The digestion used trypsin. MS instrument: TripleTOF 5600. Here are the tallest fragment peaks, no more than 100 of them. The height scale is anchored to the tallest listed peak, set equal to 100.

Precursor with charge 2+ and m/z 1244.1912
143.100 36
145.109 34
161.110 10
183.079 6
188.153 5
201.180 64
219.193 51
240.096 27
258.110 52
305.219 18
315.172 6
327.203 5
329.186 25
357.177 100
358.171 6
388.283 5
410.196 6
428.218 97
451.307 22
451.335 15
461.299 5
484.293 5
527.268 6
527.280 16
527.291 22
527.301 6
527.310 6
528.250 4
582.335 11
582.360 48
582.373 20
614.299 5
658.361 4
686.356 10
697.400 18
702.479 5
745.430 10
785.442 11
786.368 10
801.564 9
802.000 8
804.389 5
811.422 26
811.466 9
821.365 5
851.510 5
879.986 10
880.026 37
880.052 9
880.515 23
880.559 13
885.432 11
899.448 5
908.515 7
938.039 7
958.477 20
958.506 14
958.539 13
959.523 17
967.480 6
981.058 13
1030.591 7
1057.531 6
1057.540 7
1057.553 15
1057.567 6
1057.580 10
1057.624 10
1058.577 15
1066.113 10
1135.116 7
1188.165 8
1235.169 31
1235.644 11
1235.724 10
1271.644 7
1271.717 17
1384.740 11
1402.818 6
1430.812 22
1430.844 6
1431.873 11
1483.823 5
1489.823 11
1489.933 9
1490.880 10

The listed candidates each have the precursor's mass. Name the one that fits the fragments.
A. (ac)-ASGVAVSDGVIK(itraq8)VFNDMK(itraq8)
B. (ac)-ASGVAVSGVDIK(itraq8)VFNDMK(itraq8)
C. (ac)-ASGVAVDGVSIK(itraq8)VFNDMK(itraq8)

The peptide is (ac)-ASGVAVSDGVIK(itraq8)VFNDMK(itraq8) (A). Totals of matched b and y ions: 16 for A, 13 for B and 13 for C.

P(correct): 0.99
Matched peaks: [(357.177, "b4"), (428.218, "b5"), (258.110, "b3"), (582.360, "y2"), (880.026, "y10++"), (1235.169, "precursor-H2O++"), (240.096, "b3-H2O"), (811.422, "y4"), (329.186, "a4"), (1430.812, "b12"), (527.280, "b6"), (958.506, "y5"), (981.058, "y12++"), (885.432, "b10"), (786.368, "b9"), (1057.580, "y14-NH3++"), (1066.113, "y14++"), (1030.591, "y13++"), (183.079, "b2-H2O"), (410.196, "b5-H2O"), (1057.567, "y6"), (1402.818, "a12"), (327.203, "internal-GVAV"), (702.479, "internal-GVIK(itraq8)"), (851.510, "y9++")]